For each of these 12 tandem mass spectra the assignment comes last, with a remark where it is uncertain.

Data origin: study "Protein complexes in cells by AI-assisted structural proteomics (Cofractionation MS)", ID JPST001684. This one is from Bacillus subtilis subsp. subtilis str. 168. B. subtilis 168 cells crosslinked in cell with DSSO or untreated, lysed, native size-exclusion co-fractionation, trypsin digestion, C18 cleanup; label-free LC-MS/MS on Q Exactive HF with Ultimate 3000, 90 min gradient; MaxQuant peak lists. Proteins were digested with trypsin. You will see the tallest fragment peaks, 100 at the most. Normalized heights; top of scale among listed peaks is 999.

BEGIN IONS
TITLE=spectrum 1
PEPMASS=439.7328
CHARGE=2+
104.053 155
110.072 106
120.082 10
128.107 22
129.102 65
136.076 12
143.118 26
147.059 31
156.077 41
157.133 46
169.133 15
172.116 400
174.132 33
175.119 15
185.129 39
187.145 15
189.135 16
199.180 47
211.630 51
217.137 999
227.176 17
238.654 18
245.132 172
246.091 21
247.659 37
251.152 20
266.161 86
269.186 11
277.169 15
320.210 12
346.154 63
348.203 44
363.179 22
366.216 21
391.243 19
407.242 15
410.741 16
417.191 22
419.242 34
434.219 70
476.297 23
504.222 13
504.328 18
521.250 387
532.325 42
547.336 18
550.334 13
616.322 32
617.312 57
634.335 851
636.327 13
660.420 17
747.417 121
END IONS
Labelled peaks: 189.14 = y1 +R[+14.0157]; 363.18 = y2 +C[+71.0371]; 434.22 = y3 +A; 521.25 = y4 +S; 634.34 = y5 +L; 747.42 = y6 +I; 245.13 = b2 +MI; 346.15 = y2-NH3; 417.19 = y3-NH3; 504.22 = y4-NH3; 616.32 = y5-H2O; 617.31 = y5-NH3; 217.14 = a2; 199.18 = int(IL-CO); 227.18 = int(IL); 246.09 = int(AC[+71.0371]); 104.05 = imm(M)
Sequence: MILSAC[+71.0371]R[+14.0157] (40%)

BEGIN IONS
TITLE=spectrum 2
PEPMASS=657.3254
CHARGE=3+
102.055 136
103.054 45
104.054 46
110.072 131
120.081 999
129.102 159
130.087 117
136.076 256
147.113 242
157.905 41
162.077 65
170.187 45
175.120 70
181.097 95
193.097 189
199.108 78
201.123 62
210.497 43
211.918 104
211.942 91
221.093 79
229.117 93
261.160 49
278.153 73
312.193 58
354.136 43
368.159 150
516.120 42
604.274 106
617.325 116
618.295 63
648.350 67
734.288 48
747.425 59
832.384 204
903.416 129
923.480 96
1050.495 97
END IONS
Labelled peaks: no ion series assigned
Sequence: no peptide assigned

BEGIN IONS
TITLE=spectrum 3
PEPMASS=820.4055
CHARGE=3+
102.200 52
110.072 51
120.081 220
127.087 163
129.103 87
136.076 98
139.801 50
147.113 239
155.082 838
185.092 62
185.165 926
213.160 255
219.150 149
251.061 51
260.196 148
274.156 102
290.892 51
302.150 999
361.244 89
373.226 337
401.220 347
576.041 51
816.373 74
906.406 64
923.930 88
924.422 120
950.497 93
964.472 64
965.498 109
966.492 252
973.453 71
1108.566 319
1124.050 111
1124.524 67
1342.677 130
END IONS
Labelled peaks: 147.11 = y1 +K; 260.20 = y2 +I; 361.24 = y3 +T; 950.50 = y10; 1108.57 = y12 +GT; 1342.68 = y14 +PH; 923.93 = y19^2+; 973.45 = y20^2+ +V; 1124.05 = y23^2+ +PGF; 213.16 = b2 +VI; 129.10 = y1-H2O; 185.17 = a2; 127.09 = int(PG-CO); 155.08 = int(PG); 302.15 = int(PGF); 401.22 = int(PGFV); 110.07 = imm(H); 120.08 = imm(F); 136.08 = imm(Y)
Sequence: VIPGFVSQ[+0.9840]GGC[+71.0371]PHGTGTGGPGYTIK (70%)

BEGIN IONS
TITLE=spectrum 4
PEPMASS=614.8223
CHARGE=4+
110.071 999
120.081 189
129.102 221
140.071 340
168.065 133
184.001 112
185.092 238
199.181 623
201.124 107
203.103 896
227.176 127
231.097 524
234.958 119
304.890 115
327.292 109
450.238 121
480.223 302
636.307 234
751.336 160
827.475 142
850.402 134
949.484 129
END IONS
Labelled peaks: 480.22 = y3 +SW(diox)R; 636.31 = y5 +GV; 751.34 = y6 +D; 850.40 = y7 +V; 949.48 = y8 +V; 231.10 = b2 +TE; 203.10 = a2; 199.18 = int(LL-CO); 227.18 = int(LL); 110.07 = imm(H)
Sequence: TEAGDHLLIAVHHLVVDGVSW(diox)R (40%)

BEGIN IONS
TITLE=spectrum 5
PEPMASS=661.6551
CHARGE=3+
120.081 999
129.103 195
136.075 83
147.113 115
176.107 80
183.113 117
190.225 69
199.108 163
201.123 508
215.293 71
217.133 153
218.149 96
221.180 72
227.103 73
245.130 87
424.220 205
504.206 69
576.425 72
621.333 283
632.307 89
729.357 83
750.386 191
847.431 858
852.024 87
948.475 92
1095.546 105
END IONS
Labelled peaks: 621.33 = y5; 750.39 = y6 +E; 847.43 = y7 +P; 424.22 = y7^2+; 948.48 = y8 +T; 1095.55 = y9 +F; 201.12 = a2; 199.11 = int(TP); 217.13 = int(PF-CO); 227.10 = int(PE); 245.13 = int(PF); 504.21 = int(PFGSD); 120.08 = imm(F)
Sequence: EVPFGSDGVFTPEGFVE(me)R (35%)

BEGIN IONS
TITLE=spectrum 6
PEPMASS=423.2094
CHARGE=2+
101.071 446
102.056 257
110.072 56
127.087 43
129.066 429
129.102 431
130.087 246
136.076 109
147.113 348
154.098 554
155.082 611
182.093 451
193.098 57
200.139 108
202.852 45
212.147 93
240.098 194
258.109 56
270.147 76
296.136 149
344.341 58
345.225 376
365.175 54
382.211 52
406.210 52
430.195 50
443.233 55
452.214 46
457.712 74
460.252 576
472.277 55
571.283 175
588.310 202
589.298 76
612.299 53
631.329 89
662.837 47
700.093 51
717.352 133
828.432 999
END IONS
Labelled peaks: 345.23 = y3 +GIR; 460.25 = y4 +N(deam); 588.31 = y5 +Q; 717.35 = y6 +E; 129.07 = b2 +GA; 258.11 = b3 +E; 571.28 = y5-NH3; 240.10 = b3-H2O; 101.07 = a2; 102.06 = imm(E)
Sequence: GAEQN(deam)GIR (90%)
Modified residues: deamidation on N5; Intensity explained: 35%; Taxon: Bacillus subtilis

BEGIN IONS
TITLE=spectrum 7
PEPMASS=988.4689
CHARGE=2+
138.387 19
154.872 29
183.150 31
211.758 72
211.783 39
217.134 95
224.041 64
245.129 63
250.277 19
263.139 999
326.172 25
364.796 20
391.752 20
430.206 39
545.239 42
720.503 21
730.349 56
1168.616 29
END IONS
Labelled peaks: 263.14 = y2 +PF; 245.13 = b2 +PF; 430.21 = b4 +AN; 545.24 = b5 +D; 730.35 = b7 +GK; 1168.62 = b11; 217.13 = a2; 326.17 = int(PID)
Sequence: PFANDGKPIDISDDDLPF (90%)
Modified residues: none; Intensity explained: 80%; Taxon: Bacillus subtilis; Cleavage: one end was not made by the enzyme

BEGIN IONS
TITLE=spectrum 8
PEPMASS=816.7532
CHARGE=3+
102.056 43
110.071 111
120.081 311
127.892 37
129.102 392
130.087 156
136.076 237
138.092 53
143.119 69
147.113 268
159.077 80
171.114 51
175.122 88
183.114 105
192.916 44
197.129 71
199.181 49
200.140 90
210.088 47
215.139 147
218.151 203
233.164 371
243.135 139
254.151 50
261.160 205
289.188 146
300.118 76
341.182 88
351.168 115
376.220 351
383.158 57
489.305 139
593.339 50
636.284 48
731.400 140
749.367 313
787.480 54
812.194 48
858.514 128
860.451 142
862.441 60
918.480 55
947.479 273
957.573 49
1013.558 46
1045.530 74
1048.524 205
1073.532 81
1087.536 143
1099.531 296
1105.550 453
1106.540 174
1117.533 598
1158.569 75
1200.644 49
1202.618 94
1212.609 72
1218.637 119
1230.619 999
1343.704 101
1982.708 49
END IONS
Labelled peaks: 147.11 = y1 +K; 218.15 = y2 +A; 289.19 = y3 +A; 376.22 = y4 +S; 489.31 = y5 +L; 731.40 = y7 +NQ; 860.45 = y8 +E; 947.48 = y9 +S; 1048.52 = y10 +T; 1105.55 = y11 +G; 1218.64 = y12 +I; 636.28 = b6; 749.37 = b7 +I; 1117.53 = b11; 1230.62 = b12 +I; 1343.70 = b13 +I; 129.10 = y1-H2O; 130.09 = y1-NH3; 200.14 = y2-H2O; 1087.54 = y11-H2O; 1099.53 = b11-H2O; 1212.61 = b12-H2O; 143.12 = int(GI-CO); 159.08 = int(GT); 171.11 = int(GI); 197.13 = int(TI-H2O); 215.14 = int(TI); 102.06 = imm(E); 120.08 = imm(F)
Sequence: KGDFMGILN(-nh3)GTIIGTSENQLSAAK (70%)

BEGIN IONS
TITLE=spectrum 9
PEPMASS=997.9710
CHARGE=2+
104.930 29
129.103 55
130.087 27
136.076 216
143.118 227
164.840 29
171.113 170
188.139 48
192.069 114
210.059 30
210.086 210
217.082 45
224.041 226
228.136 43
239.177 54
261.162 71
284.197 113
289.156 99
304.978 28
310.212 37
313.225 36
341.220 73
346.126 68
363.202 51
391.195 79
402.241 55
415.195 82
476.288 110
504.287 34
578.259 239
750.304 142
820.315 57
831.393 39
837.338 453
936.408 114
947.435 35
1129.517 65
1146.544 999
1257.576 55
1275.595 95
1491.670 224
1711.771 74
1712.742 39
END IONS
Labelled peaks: 415.20 = y4; 578.26 = y5 +Y; 750.30 = y7 +GD; 837.34 = y8 +S; 936.41 = y9 +V; 1146.54 = y11 +PL; 1275.60 = y12 +E; 1491.67 = y14 +SE; 1711.77 = y16 +GY; 171.11 = b2 +GI; 284.20 = b3 +L; 341.22 = b4 +G; 504.29 = b5 +Y; 129.10 = y1-H2O; 130.09 = y1-NH3; 820.32 = y8-NH3; 1129.52 = y11-NH3; 1257.58 = y12-H2O; 831.39 = b8-H2O; 143.12 = a2; 313.23 = a4; 476.29 = a5; 217.08 = int(SE); 310.21 = int(PLV); 346.13 = int(SEE); 136.08 = imm(Y)
Sequence: GILGYSEEPLVSGDYN(-nh3)GNK (55%); or GILGYSEEPLVSGDYNGN(-nh3)K (20%)

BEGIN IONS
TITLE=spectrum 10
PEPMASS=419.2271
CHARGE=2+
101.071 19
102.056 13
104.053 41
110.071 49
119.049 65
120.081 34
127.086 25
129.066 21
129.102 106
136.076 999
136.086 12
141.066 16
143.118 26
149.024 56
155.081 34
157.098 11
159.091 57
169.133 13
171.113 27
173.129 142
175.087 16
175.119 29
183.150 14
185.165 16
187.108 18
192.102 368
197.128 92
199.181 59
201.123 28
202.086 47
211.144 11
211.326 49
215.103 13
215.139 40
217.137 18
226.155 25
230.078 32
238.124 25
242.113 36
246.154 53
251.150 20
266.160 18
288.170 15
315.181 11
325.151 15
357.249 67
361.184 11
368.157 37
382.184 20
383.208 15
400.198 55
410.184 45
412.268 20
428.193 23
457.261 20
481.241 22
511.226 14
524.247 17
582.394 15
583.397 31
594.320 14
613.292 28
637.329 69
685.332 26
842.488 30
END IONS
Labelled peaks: 175.12 = y1 +R; 361.18 = y3 +D(me)G; 524.25 = y4 +Y; 637.33 = y5 +L; 201.12 = b2 +TV; 173.13 = a2; 136.08 = imm(Y)
Sequence: TVLYD(me)GR (25%)

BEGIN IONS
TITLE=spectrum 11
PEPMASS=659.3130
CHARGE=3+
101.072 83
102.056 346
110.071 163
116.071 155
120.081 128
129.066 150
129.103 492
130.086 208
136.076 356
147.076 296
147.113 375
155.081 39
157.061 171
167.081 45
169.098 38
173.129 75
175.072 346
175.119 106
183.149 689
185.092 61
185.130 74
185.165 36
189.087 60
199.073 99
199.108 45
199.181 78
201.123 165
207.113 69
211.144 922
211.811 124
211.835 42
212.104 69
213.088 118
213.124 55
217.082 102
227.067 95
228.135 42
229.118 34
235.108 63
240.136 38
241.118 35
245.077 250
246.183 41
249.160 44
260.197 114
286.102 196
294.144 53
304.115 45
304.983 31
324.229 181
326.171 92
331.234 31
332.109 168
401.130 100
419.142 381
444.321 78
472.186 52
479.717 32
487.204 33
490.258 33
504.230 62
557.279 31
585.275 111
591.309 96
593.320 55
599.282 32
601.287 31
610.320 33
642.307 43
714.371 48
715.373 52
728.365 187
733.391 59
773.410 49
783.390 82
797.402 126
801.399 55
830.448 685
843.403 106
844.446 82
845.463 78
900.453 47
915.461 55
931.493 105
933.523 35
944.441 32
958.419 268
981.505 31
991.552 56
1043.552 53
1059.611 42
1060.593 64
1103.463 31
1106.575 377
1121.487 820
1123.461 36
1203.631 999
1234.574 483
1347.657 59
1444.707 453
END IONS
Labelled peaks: 175.12 = y1 +R; 490.26 = y4 +AE(me)T; 591.31 = y5 +T; 728.37 = y6 +H; 843.40 = y7 +D; 958.42 = y8 +D; 479.72 = y8^2+; 1121.49 = y9 +Y; 1234.57 = y10 +I; 1347.66 = y11 +L; 1444.71 = y12 +P; 175.07 = b2 +SS; 304.12 = b3 +E; 419.14 = b4 +D; 157.06 = b2-H2O; 286.10 = b3-H2O; 401.13 = b4-H2O; 147.08 = a2; 324.23 = int(IPL); 326.17 = int(DIP); 332.11 = int(SED); 102.06 = imm(E); 110.07 = imm(H); 136.08 = imm(Y)
Sequence: SSEDIPLIYDDHTAE(me)TR (85%)
Modified residues: methylation on E15; Intensity explained: 37%; Taxon: Bacillus subtilis

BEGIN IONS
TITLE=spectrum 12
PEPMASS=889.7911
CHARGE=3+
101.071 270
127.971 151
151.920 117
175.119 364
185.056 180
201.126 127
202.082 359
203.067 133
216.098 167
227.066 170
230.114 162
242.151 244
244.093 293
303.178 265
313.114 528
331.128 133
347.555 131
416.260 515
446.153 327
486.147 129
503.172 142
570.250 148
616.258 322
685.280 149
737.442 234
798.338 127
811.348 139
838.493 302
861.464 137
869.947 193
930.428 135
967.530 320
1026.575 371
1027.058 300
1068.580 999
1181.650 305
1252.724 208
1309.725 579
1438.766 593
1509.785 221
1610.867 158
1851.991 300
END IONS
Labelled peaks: 175.12 = y1 +R; 303.18 = y2 +Q; 416.26 = y3 +L; 737.44 = y6 +HAI; 838.49 = y7 +T; 967.53 = y8 +E; 1068.58 = y9 +T; 1181.65 = y10 +L; 1309.73 = y12 +GA; 1438.77 = y13 +E; 1509.79 = y14 +A; 1610.87 = y15 +T; 869.95 = y16^2+ +Q; 1851.99 = y17 +I; 1026.58 = y19^2+ +SL; 203.07 = b2 +N(deam)S; 331.13 = b3 +Q; 446.15 = b4 +D; 503.17 = b5 +G; 616.26 = b6 +I; 185.06 = b2-H2O; 313.11 = b3-H2O; 486.15 = b5-NH3; 685.28 = b7-H2O; 216.10 = int(SQ); 230.11 = int(QT); 242.15 = int(IQ); 244.09 = int(QD); 101.07 = imm(Q)
Sequence: N(deam)SQDGISLIQTAEGALTETHAILQR (70%); or NSQ(deam)DGISLIQTAEGALTETHAILQR (30%)
Taxon: Bacillus subtilis